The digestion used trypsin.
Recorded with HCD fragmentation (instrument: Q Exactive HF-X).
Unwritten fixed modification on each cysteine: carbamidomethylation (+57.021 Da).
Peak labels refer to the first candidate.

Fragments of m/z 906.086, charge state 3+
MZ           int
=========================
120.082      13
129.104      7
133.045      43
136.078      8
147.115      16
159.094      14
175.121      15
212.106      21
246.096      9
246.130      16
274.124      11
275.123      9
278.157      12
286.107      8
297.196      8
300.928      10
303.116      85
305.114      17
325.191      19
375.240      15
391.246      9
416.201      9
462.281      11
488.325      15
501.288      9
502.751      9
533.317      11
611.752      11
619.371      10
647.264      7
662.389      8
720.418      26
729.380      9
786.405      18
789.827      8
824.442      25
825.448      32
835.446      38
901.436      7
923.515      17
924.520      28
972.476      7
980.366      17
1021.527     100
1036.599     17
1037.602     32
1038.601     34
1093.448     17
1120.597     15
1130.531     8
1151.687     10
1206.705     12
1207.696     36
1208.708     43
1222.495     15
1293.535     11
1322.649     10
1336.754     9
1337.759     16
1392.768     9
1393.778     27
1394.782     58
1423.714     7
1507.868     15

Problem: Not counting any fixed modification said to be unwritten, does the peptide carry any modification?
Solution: No, none to report.

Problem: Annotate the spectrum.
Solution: 120.082 -> Imm-F; 133.045 -> Imm-C(cam); 159.094 -> Imm-W; 175.121 -> y1; 375.240 -> y3; 488.325 -> y4; 502.751 -> y8-17^2; 611.752 -> b10^2; 619.371 -> y5; 647.264 -> b11^2; 720.418 -> y6; 789.827 -> b14-18^2; 835.446 -> y7; 980.366 -> b8; 1021.527 -> y8; 1093.448 -> b9; 1120.597 -> y9; 1222.495 -> b10; 1293.535 -> b11; 1322.649 -> y11; 1423.714 -> y12

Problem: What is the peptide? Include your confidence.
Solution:
- FFHCGDSELEATDSVWDTMLTVR 0.99

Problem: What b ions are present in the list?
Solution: b8, b9, b10 and b11.

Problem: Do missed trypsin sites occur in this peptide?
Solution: Zero.